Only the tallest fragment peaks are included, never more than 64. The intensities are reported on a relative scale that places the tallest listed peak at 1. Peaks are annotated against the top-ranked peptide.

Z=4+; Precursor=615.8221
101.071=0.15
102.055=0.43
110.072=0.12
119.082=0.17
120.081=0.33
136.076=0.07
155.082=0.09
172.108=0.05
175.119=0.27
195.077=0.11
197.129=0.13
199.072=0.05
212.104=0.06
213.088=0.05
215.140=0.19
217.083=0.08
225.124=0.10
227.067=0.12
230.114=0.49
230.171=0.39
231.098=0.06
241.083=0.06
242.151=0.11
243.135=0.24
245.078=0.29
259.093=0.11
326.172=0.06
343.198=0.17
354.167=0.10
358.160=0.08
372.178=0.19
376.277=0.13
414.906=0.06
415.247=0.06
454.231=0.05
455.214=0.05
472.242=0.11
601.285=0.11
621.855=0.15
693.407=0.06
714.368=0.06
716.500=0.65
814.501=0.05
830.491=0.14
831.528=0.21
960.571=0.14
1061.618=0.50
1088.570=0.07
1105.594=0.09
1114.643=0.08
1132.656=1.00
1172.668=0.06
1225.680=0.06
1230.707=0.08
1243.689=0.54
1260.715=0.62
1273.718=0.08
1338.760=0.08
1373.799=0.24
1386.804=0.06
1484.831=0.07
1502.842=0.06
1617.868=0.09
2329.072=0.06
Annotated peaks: 175.119 [y1], 716.500 [y4], 831.528 [y5], 960.571 [y6], 1061.618 [y7], 1132.656 [y8], 1260.715 [y9], 1373.799 [y10], 1502.842 [y11], 1617.868 [y12], 230.114 [b2], 343.198 [b3], 472.242 [b4], 601.285 [b5], 714.368 [b6], 814.501 [y5-NH3], 1114.643 [y8-H2O], 1243.689 [y9-NH3], 621.855 [y9-H2O^2+], 1484.831 [y11-H2O], 212.104 [b2-H2O], 213.088 [b2-NH3], 326.172 [b3-NH3], 454.231 [b4-H2O], 455.214 [b4-NH3], 215.140 [internal-LE-CO], 217.083 [internal-ED-CO], 225.124 [internal-LE-H2O], 227.067 [internal-ED-H2O], 231.098 [internal-TE], 241.083 [internal-EE-H2O], 242.151 [internal-QL], 243.135 [internal-LE], 245.078 [internal-ED], 259.093 [internal-EE], 354.167 [internal-LEE-H2O], 358.160 [internal-LED], 372.178 [internal-LEE], 101.071 [immonium Q], 102.055 [immonium E], 230.171 [intact tag]
Interpretation: TQLEELEDELQATEDAK[TMT6plex]LR
Conf.: 99%
Modifications: a TMT 6/10/11-plex tag on K17
Chemical formula: C101[13C]4H175N26[15N]O40
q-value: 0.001
Precursor neutral mass: 2459.259 Da
Stretches of unproven order: T1-Q2, A16-L18

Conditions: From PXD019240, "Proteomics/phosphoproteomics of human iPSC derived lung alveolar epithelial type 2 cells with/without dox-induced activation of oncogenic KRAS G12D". Sample organism: Homo sapiens. Sample details: strain: iPSC line with NKX2-1 GFP and SFTPC tdTomato reporters; material: iPSC-derived alveolar epithelial type 2 cells; genotype: doxycycline-inducible KRAS G12D in AAVS1; extract: whole proteome; tmt mix: doxycycline vs vehicle. Proteins were subjected to digestion with trypsin. Instrument | Q Exactive HF-X. Multiply charged fragments may be listed at their singly charged m/z, since the data were charge-deconvoluted.